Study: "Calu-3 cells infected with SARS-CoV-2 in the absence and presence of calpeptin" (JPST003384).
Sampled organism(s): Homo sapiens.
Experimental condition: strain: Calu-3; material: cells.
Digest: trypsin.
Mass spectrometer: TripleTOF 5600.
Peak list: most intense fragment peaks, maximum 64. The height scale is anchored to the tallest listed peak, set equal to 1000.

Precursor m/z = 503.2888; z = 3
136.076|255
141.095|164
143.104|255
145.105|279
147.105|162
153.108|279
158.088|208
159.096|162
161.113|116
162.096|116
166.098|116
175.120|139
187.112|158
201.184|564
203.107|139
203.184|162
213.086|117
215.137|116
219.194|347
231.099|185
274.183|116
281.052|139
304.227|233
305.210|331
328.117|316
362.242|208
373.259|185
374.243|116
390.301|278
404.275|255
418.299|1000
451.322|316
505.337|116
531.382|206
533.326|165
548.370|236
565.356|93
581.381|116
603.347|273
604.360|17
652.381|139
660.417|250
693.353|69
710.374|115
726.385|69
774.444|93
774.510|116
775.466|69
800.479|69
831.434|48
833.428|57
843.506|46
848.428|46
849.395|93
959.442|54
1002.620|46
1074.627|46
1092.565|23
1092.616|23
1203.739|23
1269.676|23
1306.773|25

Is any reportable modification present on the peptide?
Yes, the peptide has an iTRAQ 8-plex tag on the N-terminus.

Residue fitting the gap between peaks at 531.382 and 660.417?
Gap of 129.035 observed, consistent with residue mass 129.043 for glutamate (E).

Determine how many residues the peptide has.
Length: 10 residues.

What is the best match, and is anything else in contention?
(itraq8)-LLENMTEVVR [very strong, 99%]

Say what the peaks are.
175.120	y1
274.183	y2
373.259	y3
390.301	a1
418.299	b1
531.382	b2
603.347	y5
660.417	b3
848.428	y7
959.442	y8-H2O

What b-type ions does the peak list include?
b1, b2 and b3.

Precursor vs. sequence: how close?
We calculate m/z 503.2867, so the error is +4.2 ppm.